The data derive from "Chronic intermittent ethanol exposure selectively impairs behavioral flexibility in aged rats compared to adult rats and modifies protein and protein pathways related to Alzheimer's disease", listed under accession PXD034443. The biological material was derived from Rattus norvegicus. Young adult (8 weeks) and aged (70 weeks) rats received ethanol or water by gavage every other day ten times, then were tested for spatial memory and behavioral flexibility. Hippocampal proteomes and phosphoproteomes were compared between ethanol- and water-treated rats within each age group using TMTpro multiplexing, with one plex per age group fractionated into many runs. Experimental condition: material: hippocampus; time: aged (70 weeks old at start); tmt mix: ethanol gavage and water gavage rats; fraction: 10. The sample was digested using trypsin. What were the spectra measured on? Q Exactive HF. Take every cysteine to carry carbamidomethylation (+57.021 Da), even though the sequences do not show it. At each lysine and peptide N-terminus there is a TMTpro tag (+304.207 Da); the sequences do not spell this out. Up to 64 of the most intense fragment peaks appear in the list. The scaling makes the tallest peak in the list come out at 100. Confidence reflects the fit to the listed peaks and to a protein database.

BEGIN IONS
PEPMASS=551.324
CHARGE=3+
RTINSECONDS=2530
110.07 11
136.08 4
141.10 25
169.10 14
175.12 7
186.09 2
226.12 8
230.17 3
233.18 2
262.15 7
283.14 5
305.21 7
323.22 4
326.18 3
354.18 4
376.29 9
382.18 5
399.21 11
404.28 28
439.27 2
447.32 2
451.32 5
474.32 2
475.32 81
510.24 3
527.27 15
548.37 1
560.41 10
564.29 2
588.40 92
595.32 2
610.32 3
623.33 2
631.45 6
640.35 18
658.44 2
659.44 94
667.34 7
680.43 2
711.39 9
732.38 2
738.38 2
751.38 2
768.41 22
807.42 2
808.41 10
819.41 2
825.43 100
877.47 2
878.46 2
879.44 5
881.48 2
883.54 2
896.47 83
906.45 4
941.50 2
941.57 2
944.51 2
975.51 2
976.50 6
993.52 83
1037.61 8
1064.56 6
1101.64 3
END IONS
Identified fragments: 825.43 = y8, 659.44 = b4, 588.40 = b3, 896.47 = y9, 993.52 = y10, 475.32 = b2, 404.28 = b1, 141.10 = int(AP-CO), 768.41 = y7, 640.35 = y5, 527.27 = y4, 169.10 = int(AP), 399.21 = y3, 110.07 = imm. H, 808.41 = y8-NH3, 560.41 = a3, 711.39 = y6, 376.29 = a1, 226.12 = int(PAG), 262.15 = y2, 175.12 = y1, 305.21 = intact tag, 976.50 = y10-NH3, 631.45 = a4, 1064.56 = y11, 283.14 = int(PAGG), 382.18 = y3-NH3, 879.44 = y9-NH3, 354.18 = int(PAGGA), 510.24 = y4-NH3, 447.32 = a2, 878.46 = y9-H2O, 623.33 = y5-NH3, 186.09 = int(AGG), 975.51 = y10-H2O, 941.57 = b8, 807.42 = y8-H2O, 751.38 = y7-NH3
First choice: VALAPAGGALQHSR
Assignment confidence: 99%
Alternative assignments: none
Modifications: only the fixed ones; Calculated monoisotopic mass: 1650.9490 Da; Intensity explained: 92%; Backbone bonds with an ion: 13 of 13; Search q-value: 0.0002; Protein's organism: Rattus norvegicus; Observed mass: 1650.950 Da